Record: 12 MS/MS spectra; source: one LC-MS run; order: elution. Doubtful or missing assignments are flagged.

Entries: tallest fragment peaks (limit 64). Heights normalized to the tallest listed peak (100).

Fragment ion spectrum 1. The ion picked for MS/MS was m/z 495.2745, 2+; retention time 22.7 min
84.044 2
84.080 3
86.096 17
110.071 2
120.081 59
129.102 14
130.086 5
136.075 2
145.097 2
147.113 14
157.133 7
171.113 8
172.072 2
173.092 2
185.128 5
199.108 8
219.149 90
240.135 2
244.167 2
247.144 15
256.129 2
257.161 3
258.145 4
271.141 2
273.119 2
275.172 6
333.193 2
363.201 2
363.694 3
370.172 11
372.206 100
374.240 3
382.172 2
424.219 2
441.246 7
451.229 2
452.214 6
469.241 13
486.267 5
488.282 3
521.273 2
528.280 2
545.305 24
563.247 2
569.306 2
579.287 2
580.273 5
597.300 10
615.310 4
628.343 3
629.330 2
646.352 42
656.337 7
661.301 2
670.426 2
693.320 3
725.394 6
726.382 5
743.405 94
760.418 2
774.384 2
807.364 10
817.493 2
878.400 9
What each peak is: 147.113: y1 +K; 275.172: y2 +Q; 374.240: y3 +V; 488.282: y4 +N; 545.305: y5 +G; 646.352: y6 +T; 743.405: y7 +P; 372.206: y7^2; 247.144: b2 +FV; 129.102: y1-18; 130.086: y1-17; 257.161: y2-18; 258.145: y2-17; 528.280: y5-17; 628.343: y6-18; 629.330: y6-17; 725.394: y7-18; 726.382: y7-17; 363.201: y7-18^2; 363.694: y7-17^2; 219.149: a2; 486.267: prec-18^2; 171.113: int(PT-28); 172.072: int(GN); 199.108: int(PT); 256.129: int(PTG); 271.141: int(GNV); 273.119: int(TGN); 370.172: int(PTGN); 469.241: int(PTGNV); 597.300: int(PTGNVQ); 84.044: immonium Q-17; 84.080: immonium K-17; 120.081: immonium F
Assignment: FVPTGNVQK
Assignment confidence: firm, 99%
Alternative assignments: none in contention
Modified residues: none
Theoretical neutral mass: 988.5342 Da
Residues whose order the peaks leave open: F1-V2

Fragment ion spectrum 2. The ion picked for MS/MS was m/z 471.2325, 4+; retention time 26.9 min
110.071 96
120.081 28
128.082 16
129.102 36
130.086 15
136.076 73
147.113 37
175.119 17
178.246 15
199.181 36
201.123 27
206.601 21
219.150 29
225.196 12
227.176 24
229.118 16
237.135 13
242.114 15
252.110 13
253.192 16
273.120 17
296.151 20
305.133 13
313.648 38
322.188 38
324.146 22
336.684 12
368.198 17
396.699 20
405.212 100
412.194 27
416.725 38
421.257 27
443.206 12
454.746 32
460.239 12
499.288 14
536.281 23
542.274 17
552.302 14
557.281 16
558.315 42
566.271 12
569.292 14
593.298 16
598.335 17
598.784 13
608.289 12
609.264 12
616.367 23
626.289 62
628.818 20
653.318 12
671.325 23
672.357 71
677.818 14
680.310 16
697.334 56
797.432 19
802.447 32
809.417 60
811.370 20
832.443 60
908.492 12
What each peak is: 175.119: y1 +R; 322.188: y2 +F; 421.257: y3 +V; 558.315: y4 +H; 672.357: y5 +N; 336.684: y5^2; 809.417: y6 +H; 405.212: y6^2; 908.492: y7 +V; 454.746: y7^2; 536.281: y8^2 +Y; 593.298: y9^2 +N; 628.818: y10^2 +A; 412.194: b3 +[+26.0157]-DNR; 206.601: b3^2; 626.289: b5 +VD; 313.648: b5^2; 811.370: b7 +AN; 396.699: y6-17^2; 677.818: y11-17^2; 609.264: b5-17; 305.133: b5-17^2; 237.135: int(VH); 252.110: int(HN); 110.071: immonium H; 120.081: immonium F; 136.076: immonium Y
Assignment: [+26.0157]-DNRVDANYVHNHVFR
Assignment confidence: fair, 75%
Alternative assignments: none in contention

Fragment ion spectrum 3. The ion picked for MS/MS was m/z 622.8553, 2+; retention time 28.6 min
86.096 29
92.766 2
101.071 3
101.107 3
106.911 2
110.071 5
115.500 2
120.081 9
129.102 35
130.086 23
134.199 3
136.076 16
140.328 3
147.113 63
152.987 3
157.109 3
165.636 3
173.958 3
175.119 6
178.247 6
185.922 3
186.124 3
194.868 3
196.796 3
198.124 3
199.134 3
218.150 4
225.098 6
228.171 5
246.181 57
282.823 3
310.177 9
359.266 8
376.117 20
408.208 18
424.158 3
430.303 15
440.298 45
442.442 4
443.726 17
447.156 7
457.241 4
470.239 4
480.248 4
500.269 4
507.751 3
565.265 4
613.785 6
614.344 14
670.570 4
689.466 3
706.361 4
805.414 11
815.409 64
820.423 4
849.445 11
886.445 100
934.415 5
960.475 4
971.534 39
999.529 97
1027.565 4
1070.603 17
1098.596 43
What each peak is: 147.113: y1 +K; 246.181: y2 +V; 359.266: y3 +I; 430.303: y4 +A; 805.414: y7 +P[+15.9949]M[+15.9949]D; 440.298: b4; 815.409: b7 +P[+15.9949]M[+15.9949]D; 408.208: b7^2; 886.445: b8 +A; 443.726: b8^2; 999.529: b9 +I; 500.269: b9^2; 1098.596: b10 +V; 129.102: y1-18; 130.086: y1-17; 228.171: y2-18; 971.534: a9; 1070.603: a10; 614.344: prec-17^2; 376.117: int(P[+15.9949]M[+15.9949]D); 447.156: int(P[+15.9949]M[+15.9949]DA); 86.096: immonium L/I; 101.107: immonium K
Assignment: RVAIP[+15.9949]M[+15.9949]DAIVK
Assignment confidence: fair, 75%
Alternative assignments: none in contention

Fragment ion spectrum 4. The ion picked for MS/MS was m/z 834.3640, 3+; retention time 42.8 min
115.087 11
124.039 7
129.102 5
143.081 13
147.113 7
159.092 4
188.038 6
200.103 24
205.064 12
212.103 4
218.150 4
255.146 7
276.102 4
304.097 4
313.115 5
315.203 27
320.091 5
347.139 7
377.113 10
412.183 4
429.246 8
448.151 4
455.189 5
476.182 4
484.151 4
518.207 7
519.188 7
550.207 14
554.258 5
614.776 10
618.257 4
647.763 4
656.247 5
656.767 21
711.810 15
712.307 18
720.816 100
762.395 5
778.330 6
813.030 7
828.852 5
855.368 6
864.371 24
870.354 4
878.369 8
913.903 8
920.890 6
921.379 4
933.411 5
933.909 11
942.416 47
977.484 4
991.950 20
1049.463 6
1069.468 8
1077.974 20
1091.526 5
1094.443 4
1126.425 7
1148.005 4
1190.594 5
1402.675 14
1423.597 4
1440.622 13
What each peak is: 147.113: y1 +K; 218.150: y2 +A; 315.203: y3 +P; 429.246: y4 +N; 762.395: y6 +FW; 977.484: y8 +SQ; 1091.526: y9 +N; 1190.594: y10 +V; 1402.675: y12 +PD; 778.330: y13^2 +D[+37.9559]; 828.852: y14^2 +T; 864.371: y15^2 +A; 913.903: y16^2 +V; 942.416: y17^2 +G; 991.950: y18^2 +V; 1049.463: y19^2 +D; 1077.974: y20^2 +G; 143.081: b2 +AA; 200.103: b3 +G; 347.139: b4 +M[+15.9949]; 519.188: b6 +GD; 618.257: b7 +V; 129.102: y1-18; 855.368: y15-18^2; 933.411: y17-18^2; 933.909: y17-17^2; 1069.468: y20-17^2; 455.189: b6-64; 554.258: b7-64; 115.087: a2; 813.030: prec-64^3; 205.064: int(GM[+15.9949]); 212.103: int(NP); 276.102: int(AGM[+15.9949]); 320.091: int(M[+15.9949]GD); 377.113: int(GM[+15.9949]GD); 159.092: immonium W
Assignment: AAGM[+15.9949]GDVGVATDPDVNSQFWNPAK + a potassium ion in place of a proton (+37.956 Da) (site open)
Assignment confidence: good, 90%
Alternative assignments: none in contention

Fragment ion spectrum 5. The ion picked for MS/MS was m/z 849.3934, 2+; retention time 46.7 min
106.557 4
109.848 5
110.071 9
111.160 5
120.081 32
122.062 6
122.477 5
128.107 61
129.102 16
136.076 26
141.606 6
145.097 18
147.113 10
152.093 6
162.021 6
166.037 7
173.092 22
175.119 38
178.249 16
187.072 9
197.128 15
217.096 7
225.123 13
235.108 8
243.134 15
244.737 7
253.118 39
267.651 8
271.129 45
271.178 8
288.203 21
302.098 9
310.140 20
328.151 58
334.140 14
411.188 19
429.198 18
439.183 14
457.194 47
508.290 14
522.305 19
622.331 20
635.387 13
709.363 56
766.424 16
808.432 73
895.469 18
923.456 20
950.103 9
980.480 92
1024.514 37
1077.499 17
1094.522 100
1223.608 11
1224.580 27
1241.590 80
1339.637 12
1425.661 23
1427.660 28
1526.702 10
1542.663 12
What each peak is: 175.119: y1 +R; 288.203: y2 +L; 508.290: y4 +GY; 622.331: y5 +N; 709.363: y6 +S; 808.432: y7 +V; 923.456: y8 +D; 980.480: y9 +G; 1094.522: y10 +N; 1241.590: y11 +F; 1427.660: y13 +GE; 271.129: b2 +[+42.0106]-LD; 328.151: b3 +G; 457.194: b4 +E; 271.178: y2-17; 1077.499: y10-17; 253.118: b2-18; 310.140: b3-18; 439.183: b4-18; 128.107: a1; 243.134: a2; 429.198: a4; 187.072: int(GE); 302.098: int(DGE); 334.140: int(GEF); 120.081: immonium F; 136.076: immonium Y
Assignment: [+42.0106]-LDGEFNGDVSNGYLR
Assignment confidence: good, 85%
Alternative assignments: none in contention
Modified residues: acetylation on the N-terminus
Theoretical neutral mass: 1696.7693 Da
Residues whose order the peaks leave open: L1-D2, G12-Y13

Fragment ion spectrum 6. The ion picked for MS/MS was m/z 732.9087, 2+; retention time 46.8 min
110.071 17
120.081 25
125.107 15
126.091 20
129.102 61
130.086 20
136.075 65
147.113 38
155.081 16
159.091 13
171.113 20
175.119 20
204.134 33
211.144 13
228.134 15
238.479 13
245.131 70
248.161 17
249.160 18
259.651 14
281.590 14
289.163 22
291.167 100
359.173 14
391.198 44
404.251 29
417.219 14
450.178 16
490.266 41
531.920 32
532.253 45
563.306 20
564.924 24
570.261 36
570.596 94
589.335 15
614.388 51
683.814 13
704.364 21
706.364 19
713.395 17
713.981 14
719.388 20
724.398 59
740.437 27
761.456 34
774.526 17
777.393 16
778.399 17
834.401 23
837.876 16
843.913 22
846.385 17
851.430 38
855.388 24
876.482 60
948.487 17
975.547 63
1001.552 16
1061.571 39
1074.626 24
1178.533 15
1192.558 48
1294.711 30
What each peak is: 147.113: y1 +K; 204.134: y2 +G; 291.167: y3 +S; 404.251: y4 +I; 614.388: y6 +PL; 761.456: y7 +F; 876.482: y8 +D; 975.547: y9 +V; 1074.626: y10 +V; 1294.711: y12 +GY; 171.113: b1 +[+42.0106]-K; 228.134: b2 +G; 391.198: b3 +Y; 490.266: b4 +V; 589.335: b5 +V; 704.364: b6 +D; 851.430: b7 +F; 948.487: b8 +P; 1061.571: b9 +L; 129.102: y1-18; 130.086: y1-17; 834.401: b7-17; 724.398: prec-17^2; 211.144: int(PL); 120.081: immonium F; 136.075: immonium Y
Assignment: [+42.0106]-KGYVVDFPLISGK
Assignment confidence: good, 90%
Alternative assignments: none in contention
Modified residues: acetylation on the N-terminus
Theoretical neutral mass: 1463.8024 Da
Residues whose order the peaks leave open: none

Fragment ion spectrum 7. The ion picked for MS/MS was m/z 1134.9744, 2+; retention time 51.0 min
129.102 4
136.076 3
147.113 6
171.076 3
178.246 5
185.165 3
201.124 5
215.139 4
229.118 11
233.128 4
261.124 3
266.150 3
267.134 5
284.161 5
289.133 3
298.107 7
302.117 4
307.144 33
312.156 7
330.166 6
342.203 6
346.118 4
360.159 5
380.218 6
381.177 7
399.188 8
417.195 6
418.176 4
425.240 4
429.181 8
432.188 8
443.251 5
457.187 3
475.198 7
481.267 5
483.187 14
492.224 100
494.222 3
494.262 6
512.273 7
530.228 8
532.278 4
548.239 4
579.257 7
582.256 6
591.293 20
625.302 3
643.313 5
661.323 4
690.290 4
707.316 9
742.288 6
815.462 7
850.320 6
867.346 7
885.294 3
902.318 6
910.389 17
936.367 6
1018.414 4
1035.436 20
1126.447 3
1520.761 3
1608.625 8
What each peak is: 147.113: y1 +K; 307.144: y2 +C[+57.0215]; 492.224: y4 +GQ; 591.293: y5 +V; 742.288: y6 +C[+47.9847]; 902.318: y7 +C[+57.0215]; 1608.625: y13; 229.118: b2 +LD; 342.203: b3 +L; 443.251: b4 +T; 661.323: b6 +SM; 129.102: y1-18; 289.133: y2-18; 417.195: y3-18; 418.176: y3-17; 475.198: y4-17; 885.294: y7-17; 425.240: b4-18; 512.273: b5-18; 643.313: b6-18; 201.124: a2; 215.139: int(LT); 233.128: int(PY-28); 261.124: int(PY); 312.156: int(DLT-18); 330.166: int(DLT); 346.118: int(GQC[+57.0215]); 432.188: int(PYGN); 579.257: int(PYGNF); 707.316: int(PYGNFQ); 136.076: immonium Y
Assignment: LDLTSMPYGNFQC[+57.0215]C[+47.9847]VGQC[+57.0215]K
Assignment confidence: good, 90%
Alternative assignments: none in contention
Modified residues: carbamidomethylation on C13, trioxidation on C14 and carbamidomethylation on C18
Theoretical neutral mass: 2267.9319 Da
Residues whose order the peaks leave open: L1-D2, S5-M6, P7-Q12, G16-Q17

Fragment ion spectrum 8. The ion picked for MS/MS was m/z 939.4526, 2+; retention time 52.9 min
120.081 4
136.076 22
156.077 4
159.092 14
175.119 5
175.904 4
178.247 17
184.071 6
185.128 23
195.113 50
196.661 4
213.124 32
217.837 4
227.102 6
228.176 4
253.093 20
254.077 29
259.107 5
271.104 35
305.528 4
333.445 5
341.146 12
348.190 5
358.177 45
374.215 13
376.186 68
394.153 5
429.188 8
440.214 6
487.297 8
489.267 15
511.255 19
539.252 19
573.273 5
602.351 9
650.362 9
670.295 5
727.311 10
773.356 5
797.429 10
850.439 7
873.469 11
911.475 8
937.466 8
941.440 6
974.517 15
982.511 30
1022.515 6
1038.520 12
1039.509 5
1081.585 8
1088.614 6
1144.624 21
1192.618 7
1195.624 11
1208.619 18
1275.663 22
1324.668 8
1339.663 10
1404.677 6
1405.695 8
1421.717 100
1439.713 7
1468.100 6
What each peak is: 489.267: y5; 602.351: y6 +L; 850.439: y8 +TM[+15.9949]; 937.466: y9 +S; 1038.520: y10 +T; 1208.619: y12 +GL; 1339.663: y13 +M; 213.124: b2 +[+26.0157]-VS; 376.186: b3 +Y; 539.252: b4 +Y; 670.295: b5 +M; 727.311: b6 +G; 941.440: b8 +LT; 873.469: y9-64; 974.517: y10-64; 1144.624: y12-64; 1275.663: y13-64; 195.113: b2-18; 358.177: b3-18; 185.128: a2; 348.190: a3; 511.255: a4; 136.076: immonium Y
Assignment: [+26.0157]-VSYYMGLTSTM[+15.9949]LLGGDK
Assignment confidence: good, 90%
Alternative assignments: none in contention
Modified residues: an acetaldehyde adduct on the N-terminus and oxidation on M11
Theoretical neutral mass: 1876.8951 Da
Residues whose order the peaks leave open: V1-S2, T10-M11, L13-K17

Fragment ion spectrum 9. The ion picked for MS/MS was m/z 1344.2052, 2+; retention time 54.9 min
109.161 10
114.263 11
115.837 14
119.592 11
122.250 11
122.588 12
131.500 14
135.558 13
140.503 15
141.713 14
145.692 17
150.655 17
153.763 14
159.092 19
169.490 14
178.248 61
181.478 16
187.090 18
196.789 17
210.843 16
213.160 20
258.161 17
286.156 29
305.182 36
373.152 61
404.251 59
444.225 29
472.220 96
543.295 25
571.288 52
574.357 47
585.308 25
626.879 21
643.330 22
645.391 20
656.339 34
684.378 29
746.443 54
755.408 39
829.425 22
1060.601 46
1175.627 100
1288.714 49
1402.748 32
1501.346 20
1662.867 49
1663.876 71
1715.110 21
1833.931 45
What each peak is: 305.182: y3 +SAK; 404.251: y4 +V; 574.357: y6 +GI; 645.391: y7 +A; 746.443: y8 +T; 1060.601: y11 +NTV; 1175.627: y12 +N[+0.9840]; 1288.714: y13 +L; 1402.748: y14 +N; 1662.867: y16 +PY; 1833.931: y18 +GN; 472.220: b4; 571.288: b5 +V; 684.378: b6 +I; 755.408: b7 +A; 444.225: a4; 543.295: a5; 213.160: int(VI); 258.161: int(WV-28); 286.156: int(WV); 373.152: int(GEW); 159.092: immonium W; 1663.876: y16 13C
Assignment: VGEWVIAVGNPYNLN[+0.9840]NTVTAGIVSAK
Assignment confidence: good, 95%
Alternative assignments: none in contention
Modified residues: deamidation on N15
Theoretical neutral mass: 2686.3966 Da
Residues whose order the peaks leave open: V1-W4, G9-N10, P11-Y12, N16-V18, G21-I22, S24-K26

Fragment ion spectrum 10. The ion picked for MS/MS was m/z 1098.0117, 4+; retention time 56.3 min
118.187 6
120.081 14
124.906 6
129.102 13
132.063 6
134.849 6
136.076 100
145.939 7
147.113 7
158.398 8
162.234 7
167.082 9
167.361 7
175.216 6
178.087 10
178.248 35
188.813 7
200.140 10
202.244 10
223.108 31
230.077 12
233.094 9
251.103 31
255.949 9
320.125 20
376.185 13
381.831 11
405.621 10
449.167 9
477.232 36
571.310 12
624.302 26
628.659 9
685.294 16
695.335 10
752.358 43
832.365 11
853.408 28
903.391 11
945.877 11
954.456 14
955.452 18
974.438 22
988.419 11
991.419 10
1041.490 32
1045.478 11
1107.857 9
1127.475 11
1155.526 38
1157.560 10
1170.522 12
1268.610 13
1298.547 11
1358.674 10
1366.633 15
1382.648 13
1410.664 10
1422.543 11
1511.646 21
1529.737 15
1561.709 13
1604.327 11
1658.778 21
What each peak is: none
Assignment: no reliable match

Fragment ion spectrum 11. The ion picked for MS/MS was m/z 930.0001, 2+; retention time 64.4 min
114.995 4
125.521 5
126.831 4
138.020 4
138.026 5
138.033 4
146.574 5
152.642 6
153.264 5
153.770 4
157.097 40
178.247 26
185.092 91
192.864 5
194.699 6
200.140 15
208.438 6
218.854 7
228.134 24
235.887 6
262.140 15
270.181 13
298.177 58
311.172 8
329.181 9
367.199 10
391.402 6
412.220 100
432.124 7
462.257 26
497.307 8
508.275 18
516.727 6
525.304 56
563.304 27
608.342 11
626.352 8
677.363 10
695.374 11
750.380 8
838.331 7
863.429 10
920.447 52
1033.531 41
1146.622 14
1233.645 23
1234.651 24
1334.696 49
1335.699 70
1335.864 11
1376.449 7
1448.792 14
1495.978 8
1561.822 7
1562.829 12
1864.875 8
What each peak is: 262.140: y2 +DK; 462.257: y4 +SL; 563.304: y5 +T; 863.429: y7 +NW; 920.447: y8 +G; 1033.531: y9 +L; 1146.622: y10 +L; 1233.645: y11 +S; 1334.696: y12 +T; 1561.822: y14 +NI; 185.092: b2 +[+26.0157]-SA; 298.177: b3 +I; 412.220: b4 +N; 525.304: b5 +I; 626.352: b6 +T; 508.275: b5-17; 608.342: b6-18; 695.374: b7-18; 157.097: a2; 270.181: a3; 497.307: a5; 200.140: int(IN-28); 228.134: int(IN); 311.172: int(NIT-18); 329.181: int(NIT); 1234.651: y11 13C; 1335.699: y12 13C; 1562.829: y14 13C
Assignment: [+26.0157]-SAINITSLLGNWTSLDK
Assignment confidence: good, 85%
Alternative assignments: none in contention
Modified residues: an acetaldehyde adduct on the N-terminus
Theoretical neutral mass: 1857.9836 Da
Residues whose order the peaks leave open: S1-A2, N11-W12, S14-L15, D16-K17

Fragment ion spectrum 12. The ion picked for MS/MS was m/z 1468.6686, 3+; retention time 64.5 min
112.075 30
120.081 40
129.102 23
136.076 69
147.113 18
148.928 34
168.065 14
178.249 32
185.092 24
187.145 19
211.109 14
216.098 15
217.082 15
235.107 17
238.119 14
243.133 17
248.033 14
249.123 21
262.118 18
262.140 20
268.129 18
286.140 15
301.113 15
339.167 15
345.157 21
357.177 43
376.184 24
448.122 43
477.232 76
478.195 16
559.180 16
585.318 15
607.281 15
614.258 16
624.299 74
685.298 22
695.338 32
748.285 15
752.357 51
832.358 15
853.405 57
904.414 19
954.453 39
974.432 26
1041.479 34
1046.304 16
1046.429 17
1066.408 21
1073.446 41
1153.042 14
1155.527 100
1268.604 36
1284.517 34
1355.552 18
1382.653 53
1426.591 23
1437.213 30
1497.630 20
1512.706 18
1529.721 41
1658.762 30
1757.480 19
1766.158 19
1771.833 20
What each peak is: 147.113: y1 +K; 262.140: y2 +D; 376.184: y3 +N; 477.232: y4 +T; 624.299: y5 +F; 695.338: y6 +A; 752.357: y7 +G; 853.405: y8 +T; 954.453: y9 +T; 1041.479: y10 +S; 1155.527: y11 +N; 1268.604: y12 +I; 1382.653: y13 +N; 1529.721: y14 +F; 1658.762: y15 +E; 1771.833: y16 +L; 129.102: y1-18; 339.167: y6-18^2; 1512.706: y14-17; 185.092: int(PS); 216.098: int(TN); 217.082: int(SE); 235.107: int(AY); 243.133: int(LE); 249.123: int(FT); 262.118: int(FN); 301.113: int(NDA); 478.195: int(FTND); 614.258: int(PSEYH); 685.298: int(PSEYHA); 120.081: immonium F; 136.076: immonium Y
Assignment: YSN[+0.9840]DPSEYHAFAAAYNDATTIAEKLEFNINSTTGAFTNDK with an M+1 precursor
Assignment confidence: tentative, 50%
Alternative assignments: YSNDPSEYHAFAAAYN[+0.9840]DATTIAEKLEFNINSTTGAFTNDK with an M+1 precursor, speculative, 35%

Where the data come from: Organism(s): Prevotella intermedia ATCC 25611 = DSM 20706. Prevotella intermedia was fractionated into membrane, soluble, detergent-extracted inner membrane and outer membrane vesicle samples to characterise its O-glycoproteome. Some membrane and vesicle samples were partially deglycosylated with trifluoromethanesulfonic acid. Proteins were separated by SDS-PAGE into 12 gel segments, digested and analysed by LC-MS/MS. Conditions of this sample: strain: ATCC 25611. The enzyme used for digestion was trypsin. Acquisition instrument: Orbitrap Fusion Lumos.